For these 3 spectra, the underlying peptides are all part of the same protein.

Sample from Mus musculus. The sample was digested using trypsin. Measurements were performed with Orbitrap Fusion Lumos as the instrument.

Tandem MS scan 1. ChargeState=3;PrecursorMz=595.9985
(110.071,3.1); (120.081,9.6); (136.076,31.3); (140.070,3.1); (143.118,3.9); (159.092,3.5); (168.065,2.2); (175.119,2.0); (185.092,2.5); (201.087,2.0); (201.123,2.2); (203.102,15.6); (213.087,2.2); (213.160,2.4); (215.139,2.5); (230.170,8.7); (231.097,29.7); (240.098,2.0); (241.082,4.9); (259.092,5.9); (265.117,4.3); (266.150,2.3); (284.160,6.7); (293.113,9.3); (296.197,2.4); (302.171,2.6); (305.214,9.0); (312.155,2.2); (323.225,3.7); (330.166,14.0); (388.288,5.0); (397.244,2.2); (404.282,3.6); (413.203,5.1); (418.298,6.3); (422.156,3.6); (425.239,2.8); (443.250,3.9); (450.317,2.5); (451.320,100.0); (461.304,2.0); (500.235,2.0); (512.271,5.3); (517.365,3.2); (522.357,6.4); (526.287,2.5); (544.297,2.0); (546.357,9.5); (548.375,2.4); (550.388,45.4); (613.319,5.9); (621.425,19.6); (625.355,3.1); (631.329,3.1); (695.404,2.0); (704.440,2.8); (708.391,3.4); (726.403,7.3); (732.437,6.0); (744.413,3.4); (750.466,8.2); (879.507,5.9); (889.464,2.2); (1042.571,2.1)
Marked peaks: {"immonium Y": 136.076, "int. EA": 201.087, "int. SL": 201.123, "a2": 203.102, "b2-H2O": 213.087, "int. VL": 213.160, "int. LT": 215.139, "b2": 231.097, "int. EE-H2O": 241.082, "int. EE": 259.092, "int. YE-CO": 265.117, "int. YE": 293.113, "a3": 302.171, "cleaved tag": 305.214, "b3-H2O": 312.155, "b3": 330.166, "int. YEE": 422.156, "b4-H2O": 425.239, "b4": 443.250, "y1": 451.320, "b5-H2O": 526.287, "b5": 544.297, "y2": 550.388, "b6-H2O": 613.319, "y3": 621.425, "b6": 631.329, "b7-H2O": 726.403, "b7": 744.413, "y4": 750.466, "y5": 879.507, "b8-H2O": 889.464, "y6": 1042.571}
First choice: TEVLTSLYEEAVK[TMTpro] (confident)

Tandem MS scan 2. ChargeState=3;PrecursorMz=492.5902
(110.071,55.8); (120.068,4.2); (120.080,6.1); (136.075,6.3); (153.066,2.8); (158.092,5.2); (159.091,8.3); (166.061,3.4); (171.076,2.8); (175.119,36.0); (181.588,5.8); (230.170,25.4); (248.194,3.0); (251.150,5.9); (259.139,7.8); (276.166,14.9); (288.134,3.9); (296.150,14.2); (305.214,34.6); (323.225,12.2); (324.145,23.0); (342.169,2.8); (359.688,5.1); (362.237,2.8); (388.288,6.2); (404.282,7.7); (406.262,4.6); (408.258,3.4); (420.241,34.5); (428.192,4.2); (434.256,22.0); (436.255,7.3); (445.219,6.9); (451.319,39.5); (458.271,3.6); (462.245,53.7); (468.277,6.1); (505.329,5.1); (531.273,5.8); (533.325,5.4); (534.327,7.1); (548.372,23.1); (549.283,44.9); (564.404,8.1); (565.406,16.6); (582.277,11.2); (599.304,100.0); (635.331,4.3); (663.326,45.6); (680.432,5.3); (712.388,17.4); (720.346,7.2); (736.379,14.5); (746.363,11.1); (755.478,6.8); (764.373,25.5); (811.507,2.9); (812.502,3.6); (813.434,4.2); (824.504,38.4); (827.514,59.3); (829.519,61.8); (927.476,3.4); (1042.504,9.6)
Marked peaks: {"immonium H": 110.071, "y1-NH3": 158.092, "immonium W": 159.091, "y1": 175.119, "int. IH": 251.150, "y2-NH3": 259.139, "y2": 276.166, "int. WT": 288.134, "int. HW-CO": 296.150, "cleaved tag": 305.214, "int. HW": 324.145, "a1": 406.262, "b1": 434.256, "y3-NH3": 445.219, "y3": 462.245, "b2-H2O": 531.273, "b2": 549.283, "y4-NH3": 582.277, "y4": 599.304, "a3": 635.331, "b3": 663.326, "y5": 712.388, "a4": 736.379, "b4-H2O": 746.363, "b4": 764.373, "y6": 813.434, "y7": 927.476, "y8": 1042.504}
First choice: [TMTpro]-EDNTIHWTR (confident)

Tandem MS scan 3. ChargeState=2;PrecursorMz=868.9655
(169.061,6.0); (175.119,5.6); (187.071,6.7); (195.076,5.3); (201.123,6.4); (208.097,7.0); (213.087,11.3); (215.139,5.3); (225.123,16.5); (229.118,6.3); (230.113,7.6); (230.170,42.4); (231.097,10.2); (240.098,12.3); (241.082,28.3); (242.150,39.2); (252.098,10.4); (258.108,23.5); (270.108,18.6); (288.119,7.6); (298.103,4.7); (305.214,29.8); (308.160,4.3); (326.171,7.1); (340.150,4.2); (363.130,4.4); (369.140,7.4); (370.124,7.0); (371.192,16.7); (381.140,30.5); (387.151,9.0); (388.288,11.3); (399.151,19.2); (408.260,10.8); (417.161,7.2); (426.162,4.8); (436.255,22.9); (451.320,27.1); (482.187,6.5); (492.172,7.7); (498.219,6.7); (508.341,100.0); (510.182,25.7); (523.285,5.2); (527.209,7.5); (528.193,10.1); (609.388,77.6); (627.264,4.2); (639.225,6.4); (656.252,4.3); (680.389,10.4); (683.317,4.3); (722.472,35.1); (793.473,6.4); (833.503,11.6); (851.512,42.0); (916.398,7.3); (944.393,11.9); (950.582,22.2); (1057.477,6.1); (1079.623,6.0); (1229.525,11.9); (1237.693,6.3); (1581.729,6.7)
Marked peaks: {"int. EG-H2O": 169.061, "int. EG": 187.071, "int. EV-CO": 201.123, "int. TE-H2O": 213.087, "int. LT": 215.139, "b2-NH3": 225.123, "int. EV": 229.118, "int. QE-CO": 230.113, "int. TE": 231.097, "int. QE-H2O": 240.098, "b2": 242.150, "int. QE": 258.108, "int. EGT-H2O": 270.108, "int. EGT": 288.119, "cleaved tag": 305.214, "int. QEE-H2O": 369.140, "b3": 371.192, "int. QEE": 387.151, "int. EEGT": 417.161, "y1": 451.320, "y2": 508.341, "y3": 609.388, "y4": 722.472, "y5-H2O": 833.503, "y5": 851.512, "y6": 950.582, "y7": 1079.623, "y9": 1237.693}
First choice: IQEEGTEVELTGK[TMTpro] (confident)

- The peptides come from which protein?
  Alpha-2-macroglobulin (A2M, Q7SIH1, Bos taurus).